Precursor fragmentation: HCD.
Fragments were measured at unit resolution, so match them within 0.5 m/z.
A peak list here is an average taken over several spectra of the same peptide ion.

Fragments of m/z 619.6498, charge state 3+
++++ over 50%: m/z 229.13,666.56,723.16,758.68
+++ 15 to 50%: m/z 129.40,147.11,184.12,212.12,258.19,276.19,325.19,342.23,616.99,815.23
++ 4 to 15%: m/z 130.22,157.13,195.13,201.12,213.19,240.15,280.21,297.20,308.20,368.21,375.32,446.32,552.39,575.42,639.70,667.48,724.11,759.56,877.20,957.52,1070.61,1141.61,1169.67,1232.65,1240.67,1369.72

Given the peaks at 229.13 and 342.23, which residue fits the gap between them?
Gap: 113.10 | Match: leucine or isoleucine (L/I) | Residue mass: 113.08

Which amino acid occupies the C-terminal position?
Lysine (K)

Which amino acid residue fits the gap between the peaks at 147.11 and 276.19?
It works out to 129.08, which fits glutamate (E) (residue mass 129.04).

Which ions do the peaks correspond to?
y1 +K = 147.11; y2 +E = 276.19; y3 +V = 375.32; y4 +A = 446.32; y5 +E = 575.42; y9^2+ = 552.39; y10 +E = 1232.65; y10^2+ = 616.99; y11^2+ +V = 666.56; y12^2+ +L = 723.16; y13^2+ +A = 758.68; y14^2+ +L = 815.23; b2 +NN = 229.13; b3 +L = 342.23; y2-H2O = 258.19; y8-H2O = 957.52; b2-NH3 = 212.12; b3-NH3 = 325.19; a2 = 201.12

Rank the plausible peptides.
NNLALVEQERDEAVEK (0.99)